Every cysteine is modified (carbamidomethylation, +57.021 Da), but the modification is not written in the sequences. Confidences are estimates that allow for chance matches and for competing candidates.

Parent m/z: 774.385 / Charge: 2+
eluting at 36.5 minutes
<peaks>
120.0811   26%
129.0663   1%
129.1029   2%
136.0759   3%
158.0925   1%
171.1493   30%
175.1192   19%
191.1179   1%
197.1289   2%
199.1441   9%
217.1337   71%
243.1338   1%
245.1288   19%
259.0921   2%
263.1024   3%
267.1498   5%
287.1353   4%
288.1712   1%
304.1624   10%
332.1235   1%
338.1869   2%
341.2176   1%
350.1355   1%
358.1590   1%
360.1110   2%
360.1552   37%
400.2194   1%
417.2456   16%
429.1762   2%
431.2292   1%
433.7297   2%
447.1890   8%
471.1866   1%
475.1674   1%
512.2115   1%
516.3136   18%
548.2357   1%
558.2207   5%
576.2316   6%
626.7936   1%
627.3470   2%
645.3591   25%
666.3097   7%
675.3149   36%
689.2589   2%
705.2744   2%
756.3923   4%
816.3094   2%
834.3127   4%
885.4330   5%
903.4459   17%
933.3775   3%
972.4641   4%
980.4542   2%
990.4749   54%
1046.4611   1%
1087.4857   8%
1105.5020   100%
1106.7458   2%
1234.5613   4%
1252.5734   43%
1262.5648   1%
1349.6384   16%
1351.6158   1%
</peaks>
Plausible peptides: {"VVPFDSEEEVIER": 0.99}
Matched intensity: 90%; Species: Homo sapiens; Measured neutral mass: 1546.755 Da
Peak identities: imm(F) (120.0811), y1-NH3 (158.0925), a2 (171.1493), y1 (175.1192), VP internal (197.1289), b2 (199.1441), PF-CO internal (217.1337), IE internal (243.1338), PF internal (245.1288), EE internal (259.0921), FD internal (263.1024), y2-NH3 (287.1353), y2 (304.1624), FDS-H2O internal (332.1235), FDS internal (350.1355), EEV internal (358.1590), PFD internal (360.1552), y3-NH3 (400.2194), y3 (417.2456), PFDS internal (447.1890), SEEE internal (475.1674), y4 (516.3136), PFDSE internal (576.2316), y10++ (626.7936), y5-H2O (627.3470), y5 (645.3591), y11-H2O++ (666.3097), y11++ (675.3149), PFDSEE internal (705.2744), y6-H2O (756.3923), y7-H2O (885.4330), y7 (903.4459), y8-H2O (972.4641), y8 (990.4749), y9-H2O (1087.4857), y9 (1105.5020), y10-H2O (1234.5613), y10 (1252.5734)

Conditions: Sample species: Homo sapiens. Fragmentation technique: HCD.